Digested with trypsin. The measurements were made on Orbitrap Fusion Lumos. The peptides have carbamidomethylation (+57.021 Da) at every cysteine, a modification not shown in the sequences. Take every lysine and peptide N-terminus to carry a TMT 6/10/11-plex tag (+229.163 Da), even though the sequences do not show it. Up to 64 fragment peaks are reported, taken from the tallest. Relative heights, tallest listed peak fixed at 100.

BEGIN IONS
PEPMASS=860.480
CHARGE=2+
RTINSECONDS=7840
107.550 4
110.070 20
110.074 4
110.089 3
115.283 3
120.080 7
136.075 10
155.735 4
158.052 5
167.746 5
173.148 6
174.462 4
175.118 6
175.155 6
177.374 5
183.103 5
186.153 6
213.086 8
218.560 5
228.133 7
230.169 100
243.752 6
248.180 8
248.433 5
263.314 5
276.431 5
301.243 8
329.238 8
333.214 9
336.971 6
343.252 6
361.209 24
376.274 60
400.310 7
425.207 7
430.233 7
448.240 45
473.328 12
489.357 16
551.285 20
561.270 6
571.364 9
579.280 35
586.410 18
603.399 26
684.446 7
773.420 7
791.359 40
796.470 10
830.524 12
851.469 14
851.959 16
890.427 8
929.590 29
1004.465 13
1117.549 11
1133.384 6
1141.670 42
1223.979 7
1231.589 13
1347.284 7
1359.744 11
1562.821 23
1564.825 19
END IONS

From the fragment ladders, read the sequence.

Precursor record: m/z 860.480 | charge 2+ | neutral mass 1718.945 Da.

y ladder from the C-terminus, baseline water + proton = 19.018:
y1 376.274: +357.256 = K(+229.16)
y2 489.357: +113.083 = L/I
y3 603.399: +114.042 = N
y5 830.524: +227.125 = possibly A + R, or L/I + N, or Q + V
y6 929.590: +99.066 = V
y8 1141.670: +212.080 = possibly D + P
y10 1359.744: +218.074 = possibly A + M(+15.99), or M + S
Gap from the last y ion to MH+: 360.21 = M with the terminal +229.16

b ladder as read from the N-terminus, with a proton (1.007) as the base:
b1 361.209: +360.202 = M with the terminal +229.16
b2 448.240: +87.031 = S
b3 579.280: +131.040 = M
b5 791.359: +212.079 = possibly D + P
b6 890.427: +99.068 = V
b7 1004.465: +114.038 = N
b8 1117.549: +113.084 = L/I
b9 1231.589: +114.040 = N
From the final b ion to the full peptide (MH+, water subtracted): 470.35 = possibly K(+229.16) + L/I

The steps fix MSM<gap 212.079>VNLNLK, where a mass stands for residues that they leave open. L is written for L/I.

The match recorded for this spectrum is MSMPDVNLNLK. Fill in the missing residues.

212.079 Da is PD, whose residues add up to 212.080.
The whole peptide comes to 1718.946 Da, against 1718.945 measured.

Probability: 99%
Identified fragments:
ion	m/z
internal-PD	213.086
internal-NL	228.133
cleaved tag	230.169
a1	333.214
b1	361.209
y1	376.274
b2-H2O	430.233
b2	448.240
y2	489.357
a3	551.285
b3-H2O	561.270
b3	579.280
y3	603.399
b5	791.359
y5	830.524
p-H2O 2+	851.469
p-NH3 2+	851.959
b6	890.427
y6	929.590
b7	1004.465
b8	1117.549
y8	1141.670
b9	1231.589
y10	1359.744